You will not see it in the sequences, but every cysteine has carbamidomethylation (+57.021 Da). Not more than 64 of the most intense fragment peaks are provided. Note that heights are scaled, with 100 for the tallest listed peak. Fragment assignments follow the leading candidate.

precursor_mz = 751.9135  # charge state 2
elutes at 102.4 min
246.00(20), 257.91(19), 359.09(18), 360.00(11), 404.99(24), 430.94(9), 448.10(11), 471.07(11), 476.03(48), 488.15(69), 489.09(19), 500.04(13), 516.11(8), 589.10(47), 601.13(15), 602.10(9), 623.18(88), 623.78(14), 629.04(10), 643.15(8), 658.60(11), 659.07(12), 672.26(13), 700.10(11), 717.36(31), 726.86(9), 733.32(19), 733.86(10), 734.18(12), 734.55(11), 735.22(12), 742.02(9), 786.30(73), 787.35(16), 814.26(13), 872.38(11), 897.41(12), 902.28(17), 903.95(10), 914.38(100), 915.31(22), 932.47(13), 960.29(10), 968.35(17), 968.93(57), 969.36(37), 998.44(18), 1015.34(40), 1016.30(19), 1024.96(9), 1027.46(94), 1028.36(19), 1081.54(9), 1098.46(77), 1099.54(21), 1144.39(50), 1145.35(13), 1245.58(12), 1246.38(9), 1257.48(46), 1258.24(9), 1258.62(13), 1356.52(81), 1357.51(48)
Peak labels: {"y8": 914.38, "y9": 1027.46, "y11^2": 623.18, "b13": 1356.52, "y10": 1098.46, "y7": 786.30, "y4": 488.15, "b11": 1144.39, "b5": 476.03, "b13 M+1": 1357.51, "b6": 589.10, "b12": 1257.48, "b10": 1015.34, "b4": 404.99, "y8 M+1": 915.31, "y10 M+1": 1099.54, "y2": 246.00, "y9 M+1": 1028.36, "b10 M+1": 1016.30, "y4 M+1": 489.09, "b3": 257.91, "y3": 359.09, "b9": 902.28, "y7 M+1": 787.35, "y5": 601.13, "b11 M+1": 1145.35, "b8-NH3": 814.26, "y6": 672.26, "y11": 1245.58, "y4-NH3": 471.07, "b7-NH3": 700.10, "a5": 448.10}
Candidates: {"DAAFALQNALEIVK": "near certain"}
Mods: none | Chemical formula: C68H111N17O21 | Calculated monoisotopic mass: 1501.8140 Da | Bond coverage: 11 of 13 | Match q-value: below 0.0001 | Precursor neutral mass: 1501.812 Da | Stretches of unproven order: D1-A3

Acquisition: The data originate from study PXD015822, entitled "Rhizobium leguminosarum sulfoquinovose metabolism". Species sampled: Rhizobium cf. leguminosarum. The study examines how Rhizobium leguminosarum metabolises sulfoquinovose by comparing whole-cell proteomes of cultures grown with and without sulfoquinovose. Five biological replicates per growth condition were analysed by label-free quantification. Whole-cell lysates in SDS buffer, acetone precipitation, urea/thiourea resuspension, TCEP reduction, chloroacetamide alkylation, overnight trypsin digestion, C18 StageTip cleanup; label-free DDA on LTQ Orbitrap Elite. Sample details: material: whole cell lysate; treatment: sulfoquinovose. Digestion was done with trypsin. Fragmentation was carried out by CID, with LTQ Orbitrap Elite as the instrument. Fragment m/z values are accurate only to about 0.5.